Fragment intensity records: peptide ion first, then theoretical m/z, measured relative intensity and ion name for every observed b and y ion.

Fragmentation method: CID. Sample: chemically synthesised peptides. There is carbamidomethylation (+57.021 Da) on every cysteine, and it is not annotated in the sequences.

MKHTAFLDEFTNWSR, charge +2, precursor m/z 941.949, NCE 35
397.202	4	b3+
415.223	2	b7++
448.230	6	y3+
470.220	2	y7++
472.737	11	b8++
498.249	7	b4+
562.273	9	y4+
569.286	15	b5+
584.275	1	y9++
610.792	2	b10++
661.316	2	b11++
663.321	12	y5+
693.328	5	y11++
716.355	12	b6+
718.337	2	b12++
810.389	37	y6+
811.377	20	b13++
812.381	100	y13++
829.439	21	b7+
854.893	5	b14++
876.429	11	y14++
1054.459	44	y8+
1073.508	10	b9+
1167.543	39	y9+
1220.577	7	b10+
1314.611	56	y10+
1321.625	6	b11+
1385.648	37	y11+
1435.667	4	b12+
1486.696	38	y12+
1621.747	5	b13+
1623.755	11	y13+
1708.779	2	b14+

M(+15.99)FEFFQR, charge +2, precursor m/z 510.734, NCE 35
175.119	13	y1+
295.111	49	b2+
303.178	20	y2+
424.154	49	b3+
450.246	46	y3+
571.222	14	b4+
597.314	90	y4+
718.291	7	b5+
726.357	100	y5+
846.349	10	b6+
873.425	11	y6+

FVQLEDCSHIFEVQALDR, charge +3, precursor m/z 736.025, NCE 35
247.144	9	b2+
290.146	4	y2+
351.201	2	y6++
375.203	19	b3+
403.230	7	y3+
415.722	2	y7++
474.267	16	y4+
488.287	7	b4+
489.256	2	y8++
545.798	2	y9++
558.743	5	b9++
602.326	19	y5+
614.328	5	y10++
615.285	8	b10++
617.329	11	b5+
657.844	4	y11++
688.819	4	b11++
701.394	12	y6+
753.340	8	b12++
795.372	25	y13++
802.874	6	b13++
830.437	14	y7+
859.894	59	y14++
866.904	10	b14++
892.387	2	b7+
902.422	11	b15++
916.436	94	y15++
958.964	4	b16++
977.505	10	y8+
979.419	3	b8+
980.465	100	y16++
1016.478	2	b17++
1090.589	4	y9+
1116.478	2	b9+
1227.648	2	y10+
1229.562	3	b10+

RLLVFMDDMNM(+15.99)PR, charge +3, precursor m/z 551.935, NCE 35
175.119	4	y1+
241.676	3	b4++
267.129	3	y4++
270.192	1	b2+
272.172	46	y2+
315.210	3	b5++
332.649	6	y5++
380.731	17	b6++
383.277	5	b3+
390.162	8	y6++
419.207	19	y3+
438.244	17	b7++
447.676	10	y7++
482.345	21	b4+
495.758	26	b8++
513.196	19	y8++
533.250	71	y4+
561.278	9	b9++
586.730	4	y9++
618.299	15	b10++
629.413	35	b5+
636.265	4	y10++
664.291	15	y5+
691.817	100	b11++
692.807	22	y11++
740.343	3	b12++
760.454	14	b6+
779.317	13	y6+
875.481	9	b7+
894.344	14	y7+
990.508	13	b8+
1025.385	3	y8+
1121.548	3	b9+

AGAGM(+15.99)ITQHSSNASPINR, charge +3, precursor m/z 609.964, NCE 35
200.103	2	b3+
250.153	6	y4++
257.124	2	b4+
289.162	2	y2+
293.669	4	y5++
386.209	4	y7++
402.246	4	y3+
404.160	5	b5+
429.725	2	y8++
442.208	5	b9++
473.241	5	y9++
485.724	8	b10++
499.299	87	y4+
517.244	15	b6+
529.240	17	b11++
541.771	22	y10++
586.331	94	y5+
618.292	3	b7+
621.780	21	b13++
656.324	100	y12++
657.368	43	y6+
665.296	36	b14++
712.866	50	y13++
713.823	7	b15++
746.350	4	b8+
770.365	3	b16++
771.411	29	y7+
786.383	27	y14++
814.894	57	y15++
827.386	3	b17++
850.413	18	y16++
858.443	11	y8+
878.923	3	y17++
883.409	4	b9+
945.475	9	y9+
1057.473	4	b11+
1082.534	1	y10+
1329.585	2	b14+

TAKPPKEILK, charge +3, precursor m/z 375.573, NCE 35
147.113	14	y1+
173.092	21	b2+
187.144	4	y3++
260.197	6	y2+
301.187	1	b3+
312.197	14	b6++
315.713	1	y5++
364.239	13	y6++
398.240	3	b4+
412.766	53	y7++
433.261	7	b8++
476.813	100	y8++
489.803	19	b9++
502.324	26	y4+
512.332	39	y9++
623.388	3	b6+
630.419	1	y5+
727.471	4	y6+
824.524	13	y7+

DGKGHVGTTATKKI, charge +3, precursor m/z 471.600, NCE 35
194.650	1	y3++
248.119	2	b5++
260.197	9	y2+
297.653	6	b6++
301.151	1	b3+
326.164	8	b7++
331.216	3	y6++
358.172	2	b4+
376.688	6	b8++
381.740	3	y7++
388.292	2	y3+
410.250	9	y8++
427.212	55	b9++
459.785	100	y9++
462.730	4	b10++
489.340	6	y4+
495.231	28	b5+
513.254	3	b11++
528.314	3	y10++
556.825	25	y11++
560.377	11	y5+
577.302	15	b12++
594.299	7	b6+
620.872	3	y12++
641.349	15	b13++
649.383	2	y13++
651.321	17	b7+
661.424	10	y6+
752.369	2	b8+
762.472	5	y7+
819.493	8	y8+
924.453	1	b10+
1025.501	3	b11+

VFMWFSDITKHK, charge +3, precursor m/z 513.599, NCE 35
247.144	15	b2+
378.185	3	b3+
414.732	1	y7++
488.267	5	y8++
564.264	1	b4+
581.306	19	y9++
646.826	100	y10++
711.332	3	b5+
720.361	16	y11++

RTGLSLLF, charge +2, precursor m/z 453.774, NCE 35
166.086	43	y1+
279.170	16	y2+
314.692	3	b6++
371.235	60	b7++
392.254	3	y3+
428.262	2	b4+
479.286	2	y4+
515.294	2	b5+
628.378	23	b6+
741.462	100	b7+

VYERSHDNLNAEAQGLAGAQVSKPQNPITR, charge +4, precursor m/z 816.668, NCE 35
386.690	1	b6++
389.251	1	y3+
410.195	3	b10+++
413.233	5	y7++
444.204	7	b7++
477.280	5	y8++
486.303	6	y4+
501.225	23	b8++
520.796	4	y9++
548.283	4	b4+
557.767	24	b9++
570.330	4	y10++
588.995	2	y17+++
600.346	6	y5+
612.674	3	y18+++
614.789	61	b10++
623.634	2	b17+++
634.359	9	y11++
635.315	4	b5+
642.642	7	b18+++
650.307	53	b11++
655.689	2	y19+++
666.321	15	b19+++
669.878	6	y12++
679.368	2	y20+++
698.389	71	y13++
709.007	2	b20+++
714.829	94	b12++
717.382	2	y21+++
728.405	3	y6+
733.907	79	y14++
742.030	13	b21+++
750.347	69	b13++
755.077	5	y22+++
771.040	3	b22+++
772.374	11	b6+
790.449	33	y15++
793.091	4	y23+++
825.458	49	y7+
842.887	28	b15++
846.089	1	b24+++
877.120	4	y25+++
882.989	59	y17++
887.401	14	b7+
888.776	8	b25+++
899.429	38	b16++
906.130	2	y26+++
918.508	100	y18++
926.790	11	b26+++
934.948	48	b17++
953.553	9	y8+
958.164	3	y27+++
959.141	3	b27+++
963.459	11	b18++
983.029	58	y19++
996.836	4	b28+++
998.977	20	b19++
1001.444	19	b8+
1018.548	48	y20++
1040.585	18	y9+
1055.533	7	y29+++
1063.006	10	b20++
1075.569	44	y21++
1112.541	9	b21++
1114.528	7	b9+
1132.111	9	y22++
1139.653	7	y10+
1156.057	11	b22++
1189.133	7	y23++
1220.104	1	b23++
1228.571	3	b10+
1246.646	2	y24++
1267.712	2	y11+
1268.631	3	b24++
1395.770	1	y13+
1428.650	3	b12+
1499.687	2	b13+

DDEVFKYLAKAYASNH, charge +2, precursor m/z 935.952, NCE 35
270.120	4	y2+
357.152	9	y3+
360.104	24	b3+
428.189	27	y4+
431.214	6	y8++
459.172	20	b4+
591.252	28	y5+
606.241	16	b5+
633.336	4	y11++
640.830	2	b11++
662.289	57	y6+
706.870	29	y12++
722.361	6	b12++
734.336	8	b6+
756.404	22	y13++
757.880	16	b13++
790.384	66	y7+
801.396	8	b14++
820.925	83	y14++
858.417	20	b15++
861.421	70	y8+
878.439	100	y15++
897.399	49	b7+
974.505	41	y9+
1010.483	27	b8+
1081.520	36	b9+
1137.569	67	y10+
1209.615	24	b10+
1265.664	21	y11+
1280.652	23	b11+
1412.732	15	y12+
1443.715	25	b12+
1514.753	24	b13+
1601.785	2	b14+
1715.828	10	b15+

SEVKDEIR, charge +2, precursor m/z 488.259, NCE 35
175.119	9	y1+
217.082	23	b2+
288.203	55	y2+
316.150	5	b3+
330.687	6	y5++
344.661	1	b6++
380.222	100	y6++
401.203	1	b7++
417.246	13	y3+
444.245	5	b4+
532.273	43	y4+
559.272	8	b5+
660.367	36	y5+
688.315	35	b6+
759.436	27	y6+
801.399	4	b7+

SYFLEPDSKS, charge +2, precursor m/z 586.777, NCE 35
234.145	2	y2+
251.103	18	b2+
321.177	5	y3+
331.653	1	y6++
388.195	1	y7++
398.171	27	b3+
436.204	2	y4+
461.729	24	y8++
511.255	30	b4+
533.257	100	y5+
534.256	50	b9++
543.261	6	y9++
640.298	45	b5+
662.299	37	y6+
737.350	2	b6+
775.383	31	y7+
852.377	4	b7+
922.452	54	y8+
939.409	9	b8+
1067.504	10	b9+

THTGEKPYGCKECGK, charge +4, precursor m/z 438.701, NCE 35
204.134	2	y2+
239.114	22	b2+
261.116	2	y6+++
327.664	1	b6++
340.162	3	b3+
364.165	5	y3+
366.828	54	y9+++
376.190	2	b7++
397.183	3	b4+
409.527	23	y10+++
419.681	9	y7++
420.533	7	b11+++
452.541	2	y11+++
457.722	4	b8++
463.547	3	b12+++
471.548	21	y12+++
486.233	5	b9++
493.208	8	y4+
501.213	12	y8++
505.231	100	y13+++
516.891	3	b13+++
526.226	8	b5+
535.898	11	b14+++
549.739	59	y9++
550.917	22	y14+++
566.248	3	b10++
613.786	4	y10++
621.302	3	y5+
654.321	4	b6+
678.308	2	y11++
706.818	2	y12++
838.355	2	y7+